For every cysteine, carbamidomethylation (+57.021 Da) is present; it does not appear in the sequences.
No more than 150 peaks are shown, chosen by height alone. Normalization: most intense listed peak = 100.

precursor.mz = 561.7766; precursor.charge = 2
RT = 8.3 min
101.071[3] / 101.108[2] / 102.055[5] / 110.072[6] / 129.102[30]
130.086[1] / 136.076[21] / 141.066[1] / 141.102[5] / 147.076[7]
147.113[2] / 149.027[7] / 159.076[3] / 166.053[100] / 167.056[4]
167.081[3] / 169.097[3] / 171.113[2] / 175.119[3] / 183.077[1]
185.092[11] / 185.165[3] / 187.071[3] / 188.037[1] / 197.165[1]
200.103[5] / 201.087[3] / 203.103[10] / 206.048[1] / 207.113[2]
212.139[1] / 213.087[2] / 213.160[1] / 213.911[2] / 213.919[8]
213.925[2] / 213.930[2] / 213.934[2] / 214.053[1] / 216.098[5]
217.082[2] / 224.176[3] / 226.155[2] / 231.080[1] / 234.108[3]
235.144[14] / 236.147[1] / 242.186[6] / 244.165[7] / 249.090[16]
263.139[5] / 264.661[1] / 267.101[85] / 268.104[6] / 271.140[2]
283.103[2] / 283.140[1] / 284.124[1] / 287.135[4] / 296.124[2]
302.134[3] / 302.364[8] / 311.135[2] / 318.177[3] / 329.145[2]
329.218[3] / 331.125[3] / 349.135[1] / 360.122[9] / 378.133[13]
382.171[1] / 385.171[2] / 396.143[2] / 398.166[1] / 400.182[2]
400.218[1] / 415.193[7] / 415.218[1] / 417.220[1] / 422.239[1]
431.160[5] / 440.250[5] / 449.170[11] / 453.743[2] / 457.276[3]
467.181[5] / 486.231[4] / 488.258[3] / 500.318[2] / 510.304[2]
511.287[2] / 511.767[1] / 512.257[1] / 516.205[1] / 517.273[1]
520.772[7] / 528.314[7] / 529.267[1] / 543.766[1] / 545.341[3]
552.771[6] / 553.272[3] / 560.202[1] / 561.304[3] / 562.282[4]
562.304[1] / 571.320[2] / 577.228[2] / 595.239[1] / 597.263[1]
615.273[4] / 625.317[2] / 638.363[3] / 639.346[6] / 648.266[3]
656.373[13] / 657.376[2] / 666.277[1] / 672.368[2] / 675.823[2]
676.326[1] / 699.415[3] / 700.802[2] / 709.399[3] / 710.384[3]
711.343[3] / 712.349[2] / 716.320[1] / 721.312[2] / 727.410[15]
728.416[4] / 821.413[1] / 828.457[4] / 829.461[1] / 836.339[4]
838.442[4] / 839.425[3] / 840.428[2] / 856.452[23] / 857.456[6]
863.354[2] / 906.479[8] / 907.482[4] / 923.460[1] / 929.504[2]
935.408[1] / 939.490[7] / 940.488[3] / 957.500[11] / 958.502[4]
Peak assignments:
* 101.071 = immonium Q
* 101.108 = a1
* 102.055 = immonium E
* 166.053 = y1
* 167.056 = y1 13C
* 183.077 = int. AE-H2O
* 200.103 = int. QA
* 201.087 = int. AE
* 203.103 = y2-CH4SO
* 216.098 = int. SQ
* 224.176 = b2-H2O
* 242.186 = b2
* 249.090 = y2-H2O
* 264.661 = b5++
* 267.101 = y2
* 268.104 = y2 13C
* 271.140 = int. AQA
* 284.124 = int. AET-H2O
* 287.135 = int. SQA
* 302.134 = int. AET
* 311.135 = int. QAE-H2O
* 329.145 = int. QAE
* 329.218 = b3
* 378.133 = y3-H2O
* 396.143 = y3
* 400.182 = int. AQAE
* 400.218 = int. LSQA
* 415.193 = int. SQAQ
* 440.250 = b4-NH3
* 449.170 = y4-H2O
* 457.276 = b4
* 467.181 = y4
* 500.318 = a5
* 510.304 = b5-H2O
* 511.287 = b5-NH3
* 528.314 = b5
* 552.771 = prec-H2O++
* 553.272 = prec-H2O++ 13C
* 577.228 = y5-H2O
* 595.239 = y5
* 638.363 = b6-H2O
* 639.346 = b6-NH3
* 648.266 = y6-H2O
* 656.373 = b6
* 657.376 = b6 13C
* 666.277 = y6
* 699.415 = a7
* 709.399 = b7-H2O
* 710.384 = b7-NH3
* 727.410 = b7
* 728.416 = b7 13C
* 828.457 = a8
* 829.461 = a8 13C
* 838.442 = b8-H2O
* 839.425 = b8-NH3
* 840.428 = b8-NH3 13C
* 856.452 = b8
* 857.456 = b8 13C
* 863.354 = y8-H2O
* 929.504 = a9
* 939.490 = b9-H2O
* 940.488 = b9-H2O 13C
* 957.500 = b9
* 958.502 = b9 13C
Candidates:
- KLSQAQAETM(ox) [near certain]
Formula: C45H79N13O18S; Monoisotopic mass: 1121.5387 Da; Precursor mass error: -0.0 ppm; Intensity explained: 62%; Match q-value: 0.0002; Specificity: one end was not made by the enzyme; Order taken from the database: K1-L2

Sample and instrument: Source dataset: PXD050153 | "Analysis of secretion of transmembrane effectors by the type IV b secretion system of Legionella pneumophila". The biological source of the sample is Legionella pneumophila. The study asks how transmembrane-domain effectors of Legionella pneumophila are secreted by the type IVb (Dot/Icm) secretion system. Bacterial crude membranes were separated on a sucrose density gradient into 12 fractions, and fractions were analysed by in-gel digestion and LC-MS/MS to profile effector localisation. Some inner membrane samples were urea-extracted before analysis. For digestion, trypsin was used. Acquisition details: instrument Q Exactive, fragmentation HCD.